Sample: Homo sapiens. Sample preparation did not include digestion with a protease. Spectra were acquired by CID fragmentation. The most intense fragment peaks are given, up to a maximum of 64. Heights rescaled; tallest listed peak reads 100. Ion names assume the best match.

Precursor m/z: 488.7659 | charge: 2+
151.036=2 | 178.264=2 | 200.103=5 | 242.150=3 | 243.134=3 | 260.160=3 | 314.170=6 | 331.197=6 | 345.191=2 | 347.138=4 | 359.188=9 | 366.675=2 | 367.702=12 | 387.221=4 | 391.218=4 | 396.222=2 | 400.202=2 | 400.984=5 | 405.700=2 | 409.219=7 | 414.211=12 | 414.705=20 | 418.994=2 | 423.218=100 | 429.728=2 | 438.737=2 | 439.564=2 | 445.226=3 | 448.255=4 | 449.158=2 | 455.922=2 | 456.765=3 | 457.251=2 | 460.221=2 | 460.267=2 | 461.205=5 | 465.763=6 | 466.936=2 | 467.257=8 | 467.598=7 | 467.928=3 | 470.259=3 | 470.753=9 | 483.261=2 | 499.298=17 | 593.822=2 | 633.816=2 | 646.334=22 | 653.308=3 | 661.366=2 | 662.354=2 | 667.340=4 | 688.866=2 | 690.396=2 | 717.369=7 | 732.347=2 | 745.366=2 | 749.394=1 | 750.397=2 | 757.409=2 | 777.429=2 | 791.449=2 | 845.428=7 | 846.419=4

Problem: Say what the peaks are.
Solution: y2 260.16, y3 331.20, y6 662.35, b5 499.30, b6 646.33, b7 717.37, b7++ 359.19, b8 845.43, b8++ 423.22, y2-H2O 242.15, y2-NH3 243.13, y3-NH3 314.17, y4-H2O 460.22, y4-NH3 461.21, b8-H2O++ 414.21, b8-NH3++ 414.71, p-CH4SO++ 456.77, int AQ 200.10, int M[+15.9949]AQ 347.14

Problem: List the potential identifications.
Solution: SARAIM[+15.9949]AQL
Match probability: 99%

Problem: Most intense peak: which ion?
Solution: The signal at m/z 423.218 is annotated b8++: the first 8 residues (SARAIMAQ), charge 2+.

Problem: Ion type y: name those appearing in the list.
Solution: y2, y3 and y6.